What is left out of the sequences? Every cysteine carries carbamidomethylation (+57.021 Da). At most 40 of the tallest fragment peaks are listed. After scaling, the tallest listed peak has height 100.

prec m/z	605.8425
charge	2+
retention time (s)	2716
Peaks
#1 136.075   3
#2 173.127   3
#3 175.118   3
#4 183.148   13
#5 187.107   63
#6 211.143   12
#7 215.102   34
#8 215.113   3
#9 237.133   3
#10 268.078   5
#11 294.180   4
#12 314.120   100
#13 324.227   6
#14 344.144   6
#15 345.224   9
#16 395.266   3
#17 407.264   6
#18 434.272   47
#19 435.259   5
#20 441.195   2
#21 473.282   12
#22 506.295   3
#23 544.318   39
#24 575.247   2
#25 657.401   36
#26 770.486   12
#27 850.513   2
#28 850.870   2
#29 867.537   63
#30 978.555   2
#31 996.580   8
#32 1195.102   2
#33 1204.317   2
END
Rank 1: DVEPLLAQGIR (prob. 99%)
Elemental formula: C53H91N15O17; Mass error: -1.1 ppm; Explained intensity: 72%; Backbone bonds with an ion: 8 of 10; From protein: glycine oxidase (thiO, I7F6N2); Protein positions: 131-141; Protein's organism: Mycolicibacterium smegmatis; Precursor neutral mass: 1209.670 Da; Stretches of unproven order: D1-V2, G9-I10
What each peak is: 175.118 [y(1)]; 183.148 [internal PL-CO]; 187.107 [a(2)]; 211.143 [internal PL]; 215.102 [b(2)]; 324.227 [internal PLL]; 344.144 [b(3)]; 345.224 [y(3)]; 395.266 [internal PLLA]; 434.272 [y(8)²⁺]; 441.195 [b(4)]; 473.282 [y(4)]; 544.318 [y(5)]; 657.401 [y(6)]; 770.486 [y(7)]; 850.513 [y(8)-NH3]; 867.537 [y(8)]; 996.580 [y(9)]

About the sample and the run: Organism of origin: Mycolicibacterium smegmatis. The sample: material: cells; genotype: CarD-FLAG; treatment: anhydrotetracycline induction; dose: 1 ng/mL anhydrotetracycline; time: stationary phase (24 h); medium: Middlebrook 7H9 with 0.2% glycerol and 0.05% Tween 80; extract: anti-FLAG immunoprecipitation eluate. The proteins were cleaved with trypsin. The instrument in this experiment was Orbitrap Fusion Lumos; ions were fragmented by HCD.